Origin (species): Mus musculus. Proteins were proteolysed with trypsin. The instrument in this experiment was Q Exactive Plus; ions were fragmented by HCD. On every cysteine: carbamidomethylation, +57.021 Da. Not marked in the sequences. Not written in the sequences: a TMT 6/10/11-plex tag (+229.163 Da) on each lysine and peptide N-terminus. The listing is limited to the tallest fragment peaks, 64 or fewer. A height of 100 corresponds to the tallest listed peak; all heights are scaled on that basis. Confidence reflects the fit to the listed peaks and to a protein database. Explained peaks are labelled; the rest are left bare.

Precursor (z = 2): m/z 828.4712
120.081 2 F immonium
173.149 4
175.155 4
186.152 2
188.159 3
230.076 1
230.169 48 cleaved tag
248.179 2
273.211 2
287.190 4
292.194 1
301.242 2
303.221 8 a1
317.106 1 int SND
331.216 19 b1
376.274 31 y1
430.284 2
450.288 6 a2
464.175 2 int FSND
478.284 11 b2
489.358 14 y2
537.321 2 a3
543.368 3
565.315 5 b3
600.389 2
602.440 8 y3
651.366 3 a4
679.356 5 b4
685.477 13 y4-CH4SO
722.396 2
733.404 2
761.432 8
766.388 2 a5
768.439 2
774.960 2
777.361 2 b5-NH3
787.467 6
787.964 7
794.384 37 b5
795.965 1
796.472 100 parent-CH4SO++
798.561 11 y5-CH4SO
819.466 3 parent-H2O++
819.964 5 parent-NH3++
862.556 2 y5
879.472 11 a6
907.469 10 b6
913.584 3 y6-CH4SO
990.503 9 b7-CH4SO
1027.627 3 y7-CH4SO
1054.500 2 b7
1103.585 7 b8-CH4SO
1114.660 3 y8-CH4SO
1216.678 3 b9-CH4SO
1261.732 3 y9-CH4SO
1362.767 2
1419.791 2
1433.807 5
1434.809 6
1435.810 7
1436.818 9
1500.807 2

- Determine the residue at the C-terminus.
  Lysine, symbol K.

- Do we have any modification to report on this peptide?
  Yes, the peptide is modified: oxidation on M7.

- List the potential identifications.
  TFSNDIM[+15.9949]LLK (near certain)

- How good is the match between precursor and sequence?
  The deviation from the calculated m/z of 828.4758 is -5.5 ppm.

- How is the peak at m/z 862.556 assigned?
  The identity of the m/z 862.556 peak is y5: the last 5 residues (IMLLK), charge 1+.

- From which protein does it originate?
  Granzyme B(G,H) (Gzmb, P04187), residues 104 to 113.

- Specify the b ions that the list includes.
  b1, b2, b3, b4, b5, b6 and b7.